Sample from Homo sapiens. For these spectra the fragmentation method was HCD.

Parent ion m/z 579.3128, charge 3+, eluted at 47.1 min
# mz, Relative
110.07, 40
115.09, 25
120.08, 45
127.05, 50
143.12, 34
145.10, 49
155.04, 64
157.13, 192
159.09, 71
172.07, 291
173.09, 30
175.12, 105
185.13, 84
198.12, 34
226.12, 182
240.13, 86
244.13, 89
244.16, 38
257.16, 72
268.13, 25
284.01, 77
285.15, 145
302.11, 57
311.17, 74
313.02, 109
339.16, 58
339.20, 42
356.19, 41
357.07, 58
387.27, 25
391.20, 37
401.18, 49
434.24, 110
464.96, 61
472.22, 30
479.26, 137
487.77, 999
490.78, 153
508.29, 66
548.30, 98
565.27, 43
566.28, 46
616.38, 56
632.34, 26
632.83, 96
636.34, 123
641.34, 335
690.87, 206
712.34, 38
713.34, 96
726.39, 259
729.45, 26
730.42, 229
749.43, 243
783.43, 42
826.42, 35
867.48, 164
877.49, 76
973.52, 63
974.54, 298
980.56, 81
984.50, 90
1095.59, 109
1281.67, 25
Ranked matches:
#1 GNIAVWDLHNQTLVR | secure
Modifications: none
Molecular formula: C77H122N24O22
Error: +0.0 ppm
Neutral mass: 1734.917 Da
Order not fixed by the main ion series: G1-N2, Q11-T12, L13-V14
Annotated peaks: b6 (641.34); b2 (172.07); y12(2+) (726.39); y6 (730.42); y11(2+) (690.87); int IA-28 (157.13); y7 (867.48); y8(2+) (490.78); b3 (285.15); y7(2+) (434.24); y9 (1095.59); y1 (175.12); y9(2+) (548.30); y10-17(2+) (632.83); int IA (185.13); y8 (980.56); a3 (257.16); imm W (159.09); b2-17 (155.04); b4-17 (339.16); int WD (302.11); y5 (616.38); int VWD (401.18); b4 (356.19); imm H (110.07); int AVWD (472.22); y10-18(2+) (632.34); b3-17 (268.13); y3 (387.27); y10 (1281.67)